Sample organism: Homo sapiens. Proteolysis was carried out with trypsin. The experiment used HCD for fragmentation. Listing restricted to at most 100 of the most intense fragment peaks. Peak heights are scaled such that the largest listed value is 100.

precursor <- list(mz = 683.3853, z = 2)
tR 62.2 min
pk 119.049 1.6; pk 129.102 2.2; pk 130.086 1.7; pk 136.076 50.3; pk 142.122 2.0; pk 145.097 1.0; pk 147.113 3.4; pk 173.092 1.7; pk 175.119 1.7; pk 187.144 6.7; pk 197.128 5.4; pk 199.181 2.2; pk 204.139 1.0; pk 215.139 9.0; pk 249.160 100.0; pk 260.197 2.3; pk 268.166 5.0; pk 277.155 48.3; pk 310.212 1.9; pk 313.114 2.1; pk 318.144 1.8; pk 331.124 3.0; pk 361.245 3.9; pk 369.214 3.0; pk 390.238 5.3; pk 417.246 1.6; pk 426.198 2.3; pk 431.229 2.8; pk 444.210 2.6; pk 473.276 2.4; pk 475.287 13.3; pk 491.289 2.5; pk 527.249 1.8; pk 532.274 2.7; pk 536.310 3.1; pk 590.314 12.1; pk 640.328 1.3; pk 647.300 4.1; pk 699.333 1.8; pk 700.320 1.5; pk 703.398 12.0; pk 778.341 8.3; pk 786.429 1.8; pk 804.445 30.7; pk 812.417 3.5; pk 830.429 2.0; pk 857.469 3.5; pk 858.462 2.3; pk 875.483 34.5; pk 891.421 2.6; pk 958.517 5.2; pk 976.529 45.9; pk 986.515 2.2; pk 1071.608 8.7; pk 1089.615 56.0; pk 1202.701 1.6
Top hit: YILTATLDNTLK [99%]
Chemical formula: C62H104N14O20
Calculated monoisotopic mass: 1364.7551 Da
Mass error: +0.7 ppm
Share of listed intensity explained: 89%
Protein: WD repeat-containing protein 5B (WDR5B, Q86VZ2)
Location: 224-235
Organism: Homo sapiens
Annotated peaks: 129.10 is y(1)-H2O; 130.09 is y(1)-NH3; 136.08 is Imm-Y; 145.10 is int. TA-CO; 147.11 is y(1); 173.09 is int. TA; 187.14 is int. LT-CO; 197.13 is int. LT-H2O; 215.14 is int. LT; 249.16 is a(2); 260.20 is y(2); 277.16 is b(2); 313.11 is int. DNT-H2O; 331.12 is int. DNT; 361.25 is y(3); 390.24 is b(3); 444.21 is int. TLDN; 473.28 is b(4)-H2O; 475.29 is y(4); 491.29 is b(4); 536.31 is y(10)-H2O^2; 590.31 is y(5); 703.40 is y(6); 786.43 is y(7)-H2O; 804.45 is y(7); 857.47 is y(8)-H2O; 858.46 is y(8)-NH3; 875.48 is y(8); 958.52 is y(9)-H2O; 976.53 is y(9); 1071.61 is y(10)-H2O; 1089.62 is y(10); 1202.70 is y(11)